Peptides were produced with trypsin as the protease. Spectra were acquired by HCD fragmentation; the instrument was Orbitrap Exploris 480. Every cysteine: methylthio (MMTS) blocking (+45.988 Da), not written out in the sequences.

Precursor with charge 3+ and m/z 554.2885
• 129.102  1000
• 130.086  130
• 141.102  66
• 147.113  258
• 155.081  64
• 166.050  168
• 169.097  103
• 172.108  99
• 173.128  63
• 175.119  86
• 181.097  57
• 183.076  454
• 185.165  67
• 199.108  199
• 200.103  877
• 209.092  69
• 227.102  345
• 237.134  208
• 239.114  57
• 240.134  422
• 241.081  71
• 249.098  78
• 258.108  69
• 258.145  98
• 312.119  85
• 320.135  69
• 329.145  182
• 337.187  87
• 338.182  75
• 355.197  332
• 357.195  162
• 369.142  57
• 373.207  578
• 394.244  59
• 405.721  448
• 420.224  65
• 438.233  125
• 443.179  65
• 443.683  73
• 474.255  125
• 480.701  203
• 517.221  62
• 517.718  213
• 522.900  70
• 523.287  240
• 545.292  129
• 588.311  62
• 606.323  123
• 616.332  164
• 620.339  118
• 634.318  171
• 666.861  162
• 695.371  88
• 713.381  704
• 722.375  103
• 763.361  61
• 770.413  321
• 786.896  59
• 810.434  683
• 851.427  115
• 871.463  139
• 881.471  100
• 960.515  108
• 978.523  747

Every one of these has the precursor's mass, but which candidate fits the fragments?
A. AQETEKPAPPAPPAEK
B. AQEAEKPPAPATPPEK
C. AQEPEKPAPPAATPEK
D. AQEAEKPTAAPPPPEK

Selected: C, AQEPEKPAPPAATPEK. How many b and y ions match? 6 for A, 8 for B, 15 for C and 5 for D.

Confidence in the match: 0.99
Fragment matches: y_1-H2O at 129.102 | b_2 at 200.103 | y_10 at 978.523 | y_7 at 713.381 | y_8 at 810.434 | y_3 at 373.207 | b_2-NH3 at 183.076 | y_8++ at 405.721 | int. PAA at 240.134 | int. EP at 227.102 | y_3-H2O at 355.197 | y_1 at 147.113 | int. PEKPA at 523.287 | int. TP at 199.108 | b_3 at 329.145 | y_6 at 616.332 | y_7++ at 357.195 | y_13++ at 666.861 | y_1-NH3 at 130.086 | y_5 at 545.292 | int. PPAAT at 438.233 | y_4 at 474.255 | int. PEKPAP at 620.339 | b_8 at 851.427 | y_10-H2O at 960.515 | int. PA at 169.097 | y_14-H2O++ at 722.375 | y_9 at 881.471 | a_2 at 172.108 | y_2-H2O at 258.145 | y_7-H2O at 695.371 | int. APPA at 337.187 | b_3-NH3 at 312.119 | int. EP-H2O at 209.092 | int. QE at 258.108 | int. PA-CO at 141.102 | b_7-NH3 at 763.361 | int. KPAP at 394.244 | y_15-NH3++ at 786.896 | int. TP-H2O at 181.097